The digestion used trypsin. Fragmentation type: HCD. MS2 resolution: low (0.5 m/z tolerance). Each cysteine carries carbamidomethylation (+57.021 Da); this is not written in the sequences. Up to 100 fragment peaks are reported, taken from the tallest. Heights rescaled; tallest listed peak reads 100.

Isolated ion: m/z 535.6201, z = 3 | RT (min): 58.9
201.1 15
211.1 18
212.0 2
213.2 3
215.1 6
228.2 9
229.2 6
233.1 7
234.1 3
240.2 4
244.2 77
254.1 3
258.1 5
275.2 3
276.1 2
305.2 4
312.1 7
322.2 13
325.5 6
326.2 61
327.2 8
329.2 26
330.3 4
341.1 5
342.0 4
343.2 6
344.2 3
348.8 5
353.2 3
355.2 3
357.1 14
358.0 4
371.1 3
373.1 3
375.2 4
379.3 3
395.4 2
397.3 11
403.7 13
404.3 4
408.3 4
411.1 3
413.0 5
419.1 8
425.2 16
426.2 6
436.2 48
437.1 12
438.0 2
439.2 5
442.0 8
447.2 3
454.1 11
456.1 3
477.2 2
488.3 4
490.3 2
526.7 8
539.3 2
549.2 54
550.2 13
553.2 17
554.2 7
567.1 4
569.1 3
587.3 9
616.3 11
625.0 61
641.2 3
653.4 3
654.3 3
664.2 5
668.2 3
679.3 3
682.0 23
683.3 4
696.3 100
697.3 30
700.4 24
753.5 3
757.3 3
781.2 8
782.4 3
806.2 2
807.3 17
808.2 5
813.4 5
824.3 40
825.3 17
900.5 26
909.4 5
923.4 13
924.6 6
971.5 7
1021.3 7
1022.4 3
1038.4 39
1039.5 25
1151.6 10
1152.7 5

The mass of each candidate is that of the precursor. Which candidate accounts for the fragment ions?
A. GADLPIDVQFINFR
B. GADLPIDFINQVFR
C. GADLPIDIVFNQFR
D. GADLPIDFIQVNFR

Best fit: A

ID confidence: 99%
Peak annotations: 244.2 is b3 | 322.2 is y2 | 357.1 is b4 | 358.0 is b4 M+1 | 419.1 is y3-NH3 | 436.2 is y3 | 437.1 is y3 M+1 | 454.1 is b5 | 549.2 is y4 | 550.2 is y4 M+1 | 616.3 is y10-NH3^2 or y10-H2O^2 | 625.0 is y10^2 | 664.2 is b7-H2O | 679.3 is y5-NH3 | 696.3 is y5 | 697.3 is y5 M+1 | 781.2 is b8 | 782.4 is b8 M+1 | 807.3 is y6-NH3 | 808.2 is y6-NH3 M+1 | 824.3 is y6 | 825.3 is y6 M+1 | 909.4 is b9 | 923.4 is y7 | 924.6 is y7 M+1 | 1038.4 is y8 | 1039.5 is y8 M+1 | 1151.6 is y9 | 1152.7 is y9 M+1